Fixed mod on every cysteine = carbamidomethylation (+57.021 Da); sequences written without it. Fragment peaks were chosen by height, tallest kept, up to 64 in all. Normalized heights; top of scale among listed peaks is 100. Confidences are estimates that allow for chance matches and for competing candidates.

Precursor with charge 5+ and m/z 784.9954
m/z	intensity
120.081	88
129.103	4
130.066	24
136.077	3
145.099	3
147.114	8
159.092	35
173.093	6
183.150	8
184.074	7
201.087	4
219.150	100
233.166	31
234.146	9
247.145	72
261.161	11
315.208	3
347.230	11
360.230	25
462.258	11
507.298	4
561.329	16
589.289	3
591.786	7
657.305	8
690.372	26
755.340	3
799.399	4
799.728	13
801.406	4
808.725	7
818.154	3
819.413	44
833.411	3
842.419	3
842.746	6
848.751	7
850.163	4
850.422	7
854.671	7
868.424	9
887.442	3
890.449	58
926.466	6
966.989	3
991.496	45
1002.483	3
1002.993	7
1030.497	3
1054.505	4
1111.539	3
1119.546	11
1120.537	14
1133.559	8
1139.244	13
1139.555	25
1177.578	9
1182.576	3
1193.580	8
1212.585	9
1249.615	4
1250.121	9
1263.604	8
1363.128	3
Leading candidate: FVIFPIEYHDIWQMYKKAEASFWTAEEVDLSK (90%)
Calculated monoisotopic mass: 3919.9171 Da; Precursor error: +6.0 ppm; Organism: Homo sapiens
Explained peaks:
mz,ion
219.150,a2
120.081,F immonium
247.145,b2
890.449,y8
991.496,y9
819.413,y7
159.092,W immonium
233.166,internal IF-CO
690.372,y6
360.230,b3
561.329,y5
462.258,y4
347.230,y3
261.161,internal IF
1177.578,y10
234.146,y2
147.114,y1
173.093,internal TA
201.087,internal AE
801.406,y7-H2O
507.298,b4
129.103,y1-H2O
755.340,internal PIEYHD
145.099,internal TA-CO
589.289,y10 2+
887.442,y22 3+
136.077,Y immonium

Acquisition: The material is from Homo sapiens. Proteins were subjected to digestion with trypsin. Frag. method: HCD.